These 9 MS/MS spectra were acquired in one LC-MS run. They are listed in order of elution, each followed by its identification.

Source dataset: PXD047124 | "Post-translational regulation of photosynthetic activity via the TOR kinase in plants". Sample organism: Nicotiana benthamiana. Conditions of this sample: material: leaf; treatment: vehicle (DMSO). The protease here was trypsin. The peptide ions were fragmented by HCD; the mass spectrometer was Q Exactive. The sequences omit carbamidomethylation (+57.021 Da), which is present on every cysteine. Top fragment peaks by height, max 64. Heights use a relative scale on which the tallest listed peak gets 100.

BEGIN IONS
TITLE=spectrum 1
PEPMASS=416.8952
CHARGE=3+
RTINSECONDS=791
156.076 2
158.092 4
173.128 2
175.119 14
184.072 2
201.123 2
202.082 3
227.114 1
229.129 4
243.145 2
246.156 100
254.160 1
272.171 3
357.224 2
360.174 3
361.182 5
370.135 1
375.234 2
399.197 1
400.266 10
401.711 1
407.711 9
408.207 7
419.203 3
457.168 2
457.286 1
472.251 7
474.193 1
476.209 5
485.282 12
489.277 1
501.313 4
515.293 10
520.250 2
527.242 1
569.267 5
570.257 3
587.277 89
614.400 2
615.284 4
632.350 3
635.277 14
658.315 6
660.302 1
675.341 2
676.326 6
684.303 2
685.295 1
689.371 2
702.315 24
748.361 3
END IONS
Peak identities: 400.266 y3, 501.313 y4, 614.400 y5, 419.203 b3, 520.250 b4, 635.277 b5, 748.361 b6
Best candidate: RFDTDLTPRK
Confidence: 90%
Also possible: none
Precursor mass error: +1.2 ppm; Matched intensity: 9%; Measured neutral mass: 1247.664 Da
Further peaks fit a co-eluting peptide: RSIDDAR (2+), giving 175.119 y1, 246.156 y2, 357.224 b3, 361.182 y3, 472.251 b4, 476.209 y4, 587.277 b5, 658.315 b6, 676.326 y6

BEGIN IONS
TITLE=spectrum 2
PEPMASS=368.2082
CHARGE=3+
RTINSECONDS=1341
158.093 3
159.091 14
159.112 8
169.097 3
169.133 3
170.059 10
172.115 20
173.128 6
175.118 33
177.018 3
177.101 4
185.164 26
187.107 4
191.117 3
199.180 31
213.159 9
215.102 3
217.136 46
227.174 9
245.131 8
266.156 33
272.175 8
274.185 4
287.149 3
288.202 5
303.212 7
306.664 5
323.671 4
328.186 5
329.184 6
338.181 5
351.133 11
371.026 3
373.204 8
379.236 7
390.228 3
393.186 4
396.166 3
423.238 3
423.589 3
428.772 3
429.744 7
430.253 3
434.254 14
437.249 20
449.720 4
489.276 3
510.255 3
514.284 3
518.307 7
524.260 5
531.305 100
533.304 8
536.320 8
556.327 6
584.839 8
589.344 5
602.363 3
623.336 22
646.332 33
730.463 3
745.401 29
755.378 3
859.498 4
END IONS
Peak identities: 175.118 y1, 303.212 y2, 434.254 y3, 531.305 y4, 266.156 y4^2, 646.332 y5, 323.671 y5^2, 745.401 y6, 373.204 y6^2, 429.744 y7^2, 245.131 b2, 158.093 y1-NH3, 514.284 y4-NH3, 217.136 a2, 185.164 int IV-CO, 187.107 int VD-CO, 199.180 int LI-CO, 213.159 int IV, 215.102 int VD, 227.174 int LI, 328.186 int IVD
Best candidate: MLIVDPMKR
Confidence: 99%
Also possible: none
Precursor mass error: -1.0 ppm; Matched intensity: 61%; Measured neutral mass: 1101.603 Da

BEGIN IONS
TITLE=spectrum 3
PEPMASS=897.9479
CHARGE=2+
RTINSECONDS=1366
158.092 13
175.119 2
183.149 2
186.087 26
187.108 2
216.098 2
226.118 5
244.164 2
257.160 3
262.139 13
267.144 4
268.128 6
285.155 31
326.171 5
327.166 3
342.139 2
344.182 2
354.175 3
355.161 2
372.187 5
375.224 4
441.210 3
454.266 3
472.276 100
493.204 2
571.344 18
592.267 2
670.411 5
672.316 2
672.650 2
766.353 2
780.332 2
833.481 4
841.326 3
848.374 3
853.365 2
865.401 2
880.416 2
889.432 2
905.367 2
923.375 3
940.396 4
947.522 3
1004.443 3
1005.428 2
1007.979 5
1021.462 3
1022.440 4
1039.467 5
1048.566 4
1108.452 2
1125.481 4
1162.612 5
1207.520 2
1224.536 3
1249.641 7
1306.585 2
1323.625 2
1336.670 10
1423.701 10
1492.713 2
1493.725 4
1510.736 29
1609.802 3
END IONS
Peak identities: 262.139 y2, 375.224 y3, 472.276 y4, 571.344 y5, 670.411 y6, 833.481 y7, 947.522 y8, 1048.566 y9, 1162.612 y10, 1249.641 y11, 1336.670 y12, 1423.701 y13, 1510.736 y14, 1609.802 y15, 186.087 b2, 285.155 b3, 372.187 b4, 848.374 b9, 1125.481 b11, 1323.625 b13, 454.266 y4-H2O, 1492.713 y14-H2O, 267.144 b3-H2O, 268.128 b3-NH3, 354.175 b4-H2O, 355.161 b4-NH3, 441.210 b5-H2O, 1108.452 b11-NH3, 1207.520 b12-NH3, 1306.585 b13-NH3, 158.092 a2, 257.160 a3, 889.432 precursor-NH3^2, 187.108 int VS, 216.098 int NT, 326.171 int PLD, 493.204 int NTNY
Best candidate: NAVSSSSNTNYVVPLDK
Confidence: 99%
Also possible: none
Precursor mass error: +0.9 ppm; Matched intensity: 83%; Measured neutral mass: 1793.881 Da

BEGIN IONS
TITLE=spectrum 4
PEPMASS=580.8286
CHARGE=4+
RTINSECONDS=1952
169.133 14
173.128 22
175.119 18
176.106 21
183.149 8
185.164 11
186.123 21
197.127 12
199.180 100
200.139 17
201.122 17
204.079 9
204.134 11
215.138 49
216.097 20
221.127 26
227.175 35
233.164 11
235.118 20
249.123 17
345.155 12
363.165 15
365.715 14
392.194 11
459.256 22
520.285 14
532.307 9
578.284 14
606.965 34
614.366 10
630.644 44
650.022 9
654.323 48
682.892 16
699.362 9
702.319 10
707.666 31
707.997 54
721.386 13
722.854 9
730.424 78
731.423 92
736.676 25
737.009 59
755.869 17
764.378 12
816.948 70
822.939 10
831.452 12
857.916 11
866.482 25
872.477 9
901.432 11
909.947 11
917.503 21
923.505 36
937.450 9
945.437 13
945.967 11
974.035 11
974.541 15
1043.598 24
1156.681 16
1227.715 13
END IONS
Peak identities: 175.119 y1, 520.285 y4, 730.424 y6, 365.715 y6^2, 1043.598 y9, 1156.681 y10, 1227.715 y11, 614.366 y11^2, 682.892 y12^2, 731.423 y13^2, 816.948 y15^2, 866.482 y16^2, 923.505 y17^2, 974.035 y18^2, 227.175 b2, 199.180 a2, 345.155 int FTN-H2O, 363.165 int FTN, 459.256 int PLTF, 974.541 y18^2 iso1
Best candidate: IIFTNVGNPHALGQKPLTFPR
Confidence: 99%
Also possible: none
Precursor mass error: +0.1 ppm; Matched intensity: 43%; Measured neutral mass: 2319.285 Da

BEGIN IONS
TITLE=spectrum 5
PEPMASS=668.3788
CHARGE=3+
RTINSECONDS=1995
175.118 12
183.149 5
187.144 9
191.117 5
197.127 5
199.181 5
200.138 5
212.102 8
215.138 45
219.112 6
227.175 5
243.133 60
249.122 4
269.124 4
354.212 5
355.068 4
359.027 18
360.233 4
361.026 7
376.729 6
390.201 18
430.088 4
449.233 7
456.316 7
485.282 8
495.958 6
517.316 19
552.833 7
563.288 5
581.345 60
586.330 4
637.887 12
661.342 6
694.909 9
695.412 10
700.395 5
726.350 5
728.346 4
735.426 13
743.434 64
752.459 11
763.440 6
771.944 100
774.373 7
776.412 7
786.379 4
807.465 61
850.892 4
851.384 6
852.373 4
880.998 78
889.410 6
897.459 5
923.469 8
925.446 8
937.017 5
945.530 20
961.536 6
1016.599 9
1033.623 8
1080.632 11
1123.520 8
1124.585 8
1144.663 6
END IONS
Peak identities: 175.118 y1, 376.729 y6^2, 1033.623 y9, 517.316 y9^2, 552.833 y10^2, 581.345 y11^2, 637.887 y12^2, 694.909 y13^2, 743.434 y14^2, 771.944 y15^2, 807.465 y16^2, 880.998 y17^2, 243.133 b2, 390.201 b3, 735.426 y6-NH3, 1016.599 y9-NH3, 1144.663 y11-NH3, 215.138 a2, 191.117 int FA-CO, 212.102 int PN, 219.112 int FA, 269.124 int GPN, 695.412 y13^2 iso1
Best candidate: IEFAGPNIGAPALPPIRNR
Confidence: 99%
Also possible: none
Precursor mass error: +1.7 ppm; Matched intensity: 70%; Measured neutral mass: 2002.115 Da

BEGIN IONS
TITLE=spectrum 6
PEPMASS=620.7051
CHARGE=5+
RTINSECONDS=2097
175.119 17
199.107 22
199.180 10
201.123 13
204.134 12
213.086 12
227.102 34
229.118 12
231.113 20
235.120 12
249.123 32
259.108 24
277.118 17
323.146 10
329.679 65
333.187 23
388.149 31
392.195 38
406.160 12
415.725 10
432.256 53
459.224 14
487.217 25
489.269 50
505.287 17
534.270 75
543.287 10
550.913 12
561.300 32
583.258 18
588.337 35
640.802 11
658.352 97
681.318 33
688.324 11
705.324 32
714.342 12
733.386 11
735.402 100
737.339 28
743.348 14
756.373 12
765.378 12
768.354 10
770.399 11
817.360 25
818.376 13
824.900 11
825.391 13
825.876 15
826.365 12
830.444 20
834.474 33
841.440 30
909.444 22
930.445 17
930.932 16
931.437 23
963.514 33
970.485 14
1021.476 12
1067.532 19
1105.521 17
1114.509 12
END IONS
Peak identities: 175.119 y1, 333.187 y3, 432.256 y4, 561.300 y5, 658.352 y6, 329.679 y6^2, 323.146 b3, 688.324 b6, 817.360 b7, 930.445 b8, 1021.476 b17^2, 681.318 b17^3, 714.342 b18^3, 1114.509 b19^2, 743.348 b19^3, 543.287 y5-H2O, 970.485 y17-H2O^2, 1105.521 b19-H2O^2
Best candidate: ANHFFAELPDKDLHQYDVSITPEVASR
Confidence: 90%
Also possible: none
Precursor mass error: -6.7 ppm; Matched intensity: 31%; Measured neutral mass: 3098.489 Da

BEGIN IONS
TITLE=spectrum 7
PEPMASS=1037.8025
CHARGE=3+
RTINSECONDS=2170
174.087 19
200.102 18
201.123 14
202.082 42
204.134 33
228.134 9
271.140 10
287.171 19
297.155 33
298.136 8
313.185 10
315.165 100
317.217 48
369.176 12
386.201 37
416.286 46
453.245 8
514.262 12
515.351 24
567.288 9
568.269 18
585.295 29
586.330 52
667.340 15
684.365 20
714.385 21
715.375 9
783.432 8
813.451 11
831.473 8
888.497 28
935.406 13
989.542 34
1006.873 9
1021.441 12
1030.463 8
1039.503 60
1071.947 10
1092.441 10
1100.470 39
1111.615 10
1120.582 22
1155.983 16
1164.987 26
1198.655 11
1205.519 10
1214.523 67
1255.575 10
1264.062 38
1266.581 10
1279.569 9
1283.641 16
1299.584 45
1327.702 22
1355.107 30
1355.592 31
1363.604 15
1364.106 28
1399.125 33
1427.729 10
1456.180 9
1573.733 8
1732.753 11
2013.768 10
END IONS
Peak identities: 204.134 y2, 317.217 y3, 416.286 y4, 515.351 y5, 831.473 y8, 888.497 y9, 989.542 y10, 1120.582 y11, 1283.641 y12, 1732.753 y15, 935.406 y16^2, 1021.441 y18^2, 1071.947 y19^2, 1100.470 y20^2, 1164.987 y21^2, 1214.523 y22^2, 1264.062 y23^2, 1299.584 y24^2, 1363.604 y25^2, 1399.125 y26^2, 202.082 b2, 315.165 b3, 386.201 b4, 514.262 b5, 585.295 b6, 684.365 b7, 783.432 b8, 1155.983 y21-H2O^2, 1205.519 y22-H2O^2, 1355.107 y25-NH3^2, 297.155 b3-H2O, 298.136 b3-NH3, 369.176 b4-NH3, 567.288 b6-H2O, 568.269 b6-NH3, 667.340 b7-NH3, 174.087 a2, 287.171 a3, 200.102 int AQ, 201.123 int SL, 271.140 int AQA, 313.185 int LAQ, 1364.106 y25^2 iso1
Best candidate: NSLAQAVVEGTGDHCCEYMTGGCVVVLGK
Confidence: 99%
Also possible: none
Precursor mass error: -2.3 ppm; Matched intensity: 76%; Measured neutral mass: 3110.386 Da

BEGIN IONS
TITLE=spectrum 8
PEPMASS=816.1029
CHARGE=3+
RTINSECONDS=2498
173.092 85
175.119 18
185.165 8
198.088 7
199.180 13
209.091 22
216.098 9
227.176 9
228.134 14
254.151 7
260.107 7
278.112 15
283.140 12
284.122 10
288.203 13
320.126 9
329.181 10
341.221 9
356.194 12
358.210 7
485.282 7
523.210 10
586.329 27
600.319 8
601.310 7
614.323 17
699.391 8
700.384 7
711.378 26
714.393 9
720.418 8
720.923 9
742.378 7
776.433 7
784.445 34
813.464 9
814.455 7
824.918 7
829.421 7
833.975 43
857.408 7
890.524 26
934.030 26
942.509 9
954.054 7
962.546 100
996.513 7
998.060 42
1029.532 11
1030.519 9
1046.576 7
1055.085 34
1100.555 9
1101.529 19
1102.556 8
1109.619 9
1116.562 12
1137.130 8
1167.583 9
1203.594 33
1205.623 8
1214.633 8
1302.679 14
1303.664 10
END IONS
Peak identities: 175.119 y1, 288.203 y2, 720.418 y12^2, 784.445 y13^2, 833.975 y14^2, 890.524 y15^2, 934.030 y16^2, 962.546 y17^2, 998.060 y18^2, 1055.085 y19^2, 523.210 b5, 1109.619 y9-NH3, 1046.576 y19-NH3^2, 320.126 b3-H2O, 198.088 int AGS-H2O, 216.098 int AGS, 329.181 int AGSL, 341.221 int LVQ, 720.923 y12^2 iso1
Best candidate: SSYNAGSLVQAEITEIRPLELR
Confidence: 90%
Also possible: none
Precursor mass error: +0.2 ppm; Matched intensity: 43%; Measured neutral mass: 2445.287 Da

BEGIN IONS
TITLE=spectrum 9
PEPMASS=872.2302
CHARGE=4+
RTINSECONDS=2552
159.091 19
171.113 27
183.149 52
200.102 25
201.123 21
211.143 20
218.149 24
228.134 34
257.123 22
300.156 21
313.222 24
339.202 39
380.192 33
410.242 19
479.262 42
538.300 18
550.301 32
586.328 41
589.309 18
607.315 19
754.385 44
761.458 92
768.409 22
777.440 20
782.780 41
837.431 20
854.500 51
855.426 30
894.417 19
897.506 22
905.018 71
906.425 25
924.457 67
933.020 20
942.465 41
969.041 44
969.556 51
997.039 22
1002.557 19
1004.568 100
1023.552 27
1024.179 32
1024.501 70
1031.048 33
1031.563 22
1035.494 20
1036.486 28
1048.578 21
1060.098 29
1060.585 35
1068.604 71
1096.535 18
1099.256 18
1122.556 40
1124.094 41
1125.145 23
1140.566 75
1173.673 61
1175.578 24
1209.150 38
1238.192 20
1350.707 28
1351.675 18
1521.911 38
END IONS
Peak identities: 218.149 y2, 1521.911 y14, 761.458 y14^2, 854.500 y15^2, 905.018 y16^2, 969.041 y17^2, 1004.568 y18^2, 1068.604 y19^2, 1125.145 y20^2, 1173.673 y21^2, 782.780 y21^3, 380.192 b3, 479.262 b4, 550.301 b5, 607.315 b6, 754.385 b7, 855.426 b8, 942.465 b9, 1140.566 b11, 1350.707 b13, 201.123 y2-NH3, 313.222 y3-H2O, 1060.098 y19-NH3^2, 589.309 b6-H2O, 837.431 b8-H2O, 924.457 b9-H2O, 1122.556 b11-H2O, 171.113 int VA, 183.149 int PI-CO, 200.102 int QA, 211.143 int PI, 228.134 int VAG, 339.202 int PIQ, 410.242 int PIQA, 538.300 int PIQAQ, 159.091 imm(W)
Best candidate: EIHVAGFTSPTPIQAQTWPIALQNRDIVAIAK
Confidence: 98%
Also possible: none
Precursor mass error: +2.5 ppm; Matched intensity: 65%; Measured neutral mass: 3484.892 Da